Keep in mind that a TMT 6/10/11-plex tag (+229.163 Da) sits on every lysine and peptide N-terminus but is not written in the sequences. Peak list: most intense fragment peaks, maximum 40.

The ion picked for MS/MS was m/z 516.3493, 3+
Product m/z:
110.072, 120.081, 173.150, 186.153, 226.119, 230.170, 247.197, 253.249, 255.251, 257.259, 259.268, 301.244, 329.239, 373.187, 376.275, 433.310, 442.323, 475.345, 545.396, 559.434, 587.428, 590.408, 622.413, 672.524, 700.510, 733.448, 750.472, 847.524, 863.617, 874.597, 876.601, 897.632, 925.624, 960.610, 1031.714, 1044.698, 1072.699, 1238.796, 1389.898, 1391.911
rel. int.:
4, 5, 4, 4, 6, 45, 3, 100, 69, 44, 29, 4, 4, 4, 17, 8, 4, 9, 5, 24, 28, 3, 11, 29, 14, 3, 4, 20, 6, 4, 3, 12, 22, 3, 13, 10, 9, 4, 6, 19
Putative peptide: KLPQFVK, probability 99%
Monoisotopic mass: 1546.0215 Da
Mass error: +2.9 ppm
Backbone bonds with an ion: 6 of 6
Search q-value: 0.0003
Taxon: Pisum sativum
Fragment annotation:
cleaved tag 230.170
a_2+ 672.524
b_1+ 587.428
a_1+ 559.434
b_4+ 925.624
y_5+ 847.524
y_1+ 376.275
b_2+ 700.510
a_4+ 897.632
y_3+ 622.413
a_5+ 1044.698
b_5+ 1072.699
y_2+ 475.345
F immonium 120.081
y_4+ 750.472
internal-PQF 373.187
y_4-NH3+ 733.448
y_6+ 960.610

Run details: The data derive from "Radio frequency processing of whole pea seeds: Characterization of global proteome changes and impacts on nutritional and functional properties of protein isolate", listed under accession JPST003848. Sample from Lathyrus oleraceus subsp. oleraceus. The sample: material: seed protein isolate. Protease used: trypsin. Note that the instrument was Q Exactive.